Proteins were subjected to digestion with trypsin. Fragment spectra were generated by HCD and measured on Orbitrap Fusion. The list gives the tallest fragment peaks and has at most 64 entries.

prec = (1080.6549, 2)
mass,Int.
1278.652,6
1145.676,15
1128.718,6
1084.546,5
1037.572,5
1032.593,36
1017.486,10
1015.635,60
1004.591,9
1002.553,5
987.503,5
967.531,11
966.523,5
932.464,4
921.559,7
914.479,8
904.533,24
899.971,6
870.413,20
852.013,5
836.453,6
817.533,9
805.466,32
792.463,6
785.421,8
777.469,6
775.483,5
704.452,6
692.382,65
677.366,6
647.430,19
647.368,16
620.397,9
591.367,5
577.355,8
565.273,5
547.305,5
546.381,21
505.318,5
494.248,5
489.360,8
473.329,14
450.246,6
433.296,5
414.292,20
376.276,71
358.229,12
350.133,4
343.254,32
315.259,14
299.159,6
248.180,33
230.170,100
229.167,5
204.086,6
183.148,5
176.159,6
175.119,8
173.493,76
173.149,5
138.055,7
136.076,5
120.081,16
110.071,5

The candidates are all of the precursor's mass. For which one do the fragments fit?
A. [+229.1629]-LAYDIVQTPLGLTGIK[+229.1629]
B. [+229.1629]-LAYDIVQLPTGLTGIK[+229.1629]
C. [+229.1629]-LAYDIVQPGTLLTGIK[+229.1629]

Pick B, [+229.1629]-LAYDIVQLPTGLTGIK[+229.1629].

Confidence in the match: secure, 99%
Fragment annotation: Y immonium 136.076; tag ion 230.170; a1 315.259; b1 343.254; internal AYD 350.133; y1 376.276; b2 414.292; y2 489.360; y3 546.381; b3 577.355; y4 647.430; b4 692.382; a5 777.469; b5 805.466; y6 817.533; b6 904.533; a7 1004.591; y8 1015.635; b7 1032.593; y9 1128.718; b8 1145.676